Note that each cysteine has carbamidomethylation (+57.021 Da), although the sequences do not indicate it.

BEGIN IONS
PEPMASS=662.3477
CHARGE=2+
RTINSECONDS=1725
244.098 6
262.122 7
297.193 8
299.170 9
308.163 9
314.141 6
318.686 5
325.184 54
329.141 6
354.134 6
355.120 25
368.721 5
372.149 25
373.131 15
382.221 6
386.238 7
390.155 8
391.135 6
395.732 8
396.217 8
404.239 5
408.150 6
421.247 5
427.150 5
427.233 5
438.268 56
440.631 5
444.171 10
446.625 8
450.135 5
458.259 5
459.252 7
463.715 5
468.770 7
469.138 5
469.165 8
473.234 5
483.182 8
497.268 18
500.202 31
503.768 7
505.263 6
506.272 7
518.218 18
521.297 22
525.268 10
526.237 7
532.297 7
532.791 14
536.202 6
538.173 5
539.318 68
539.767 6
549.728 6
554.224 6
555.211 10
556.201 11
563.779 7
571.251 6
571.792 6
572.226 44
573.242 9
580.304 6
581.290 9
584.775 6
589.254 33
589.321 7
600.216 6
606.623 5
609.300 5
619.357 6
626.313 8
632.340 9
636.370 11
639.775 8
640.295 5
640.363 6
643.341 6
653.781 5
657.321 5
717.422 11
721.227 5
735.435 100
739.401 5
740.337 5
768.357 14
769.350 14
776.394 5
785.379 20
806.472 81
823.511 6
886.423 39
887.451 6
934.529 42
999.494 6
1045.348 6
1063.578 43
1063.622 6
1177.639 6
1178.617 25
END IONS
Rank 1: NPIITPVAQENQ [firm, 99%]
Calculated mass: 1322.6830 Da | Explained intensity: 59% | Protein's organism: Mus musculus | Neutral mass: 1322.681 Da | Termini: one end was not made by the enzyme | Order not shown by the fragments: N1-I3, N11-Q12
Peak annotations: 390.155 -> y3 +ENQ; 518.218 -> y4 +Q; 589.254 -> y5 +A; 785.379 -> y7 +PV; 886.423 -> y8 +T; 999.494 -> y9 +I; 325.184 -> b3 +NPI; 438.268 -> b4 +I; 539.318 -> b5 +T; 636.370 -> b6 +P; 735.435 -> b7 +V; 806.472 -> b8 +A; 934.529 -> b9 +Q; 1063.578 -> b10 +E; 372.149 -> y3-H2O; 373.131 -> y3-NH3; 500.202 -> y4-H2O; 571.251 -> y5-H2O; 572.226 -> y5-NH3; 768.357 -> y7-NH3; 308.163 -> b3-NH3; 421.247 -> b4-NH3; 521.297 -> b5-H2O; 717.422 -> b7-H2O; 297.193 -> a3; 299.170 -> int VAQ; 329.141 -> int AQE

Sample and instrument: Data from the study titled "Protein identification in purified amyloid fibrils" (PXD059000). The material is from Mus musculus. Sample details: health: AL amyloidosis; material: heart; extract: purified amyloid fibrils. Enzymatic digestion was performed using trypsin. Tandem mass spectra were obtained on timsTOF Pro 2.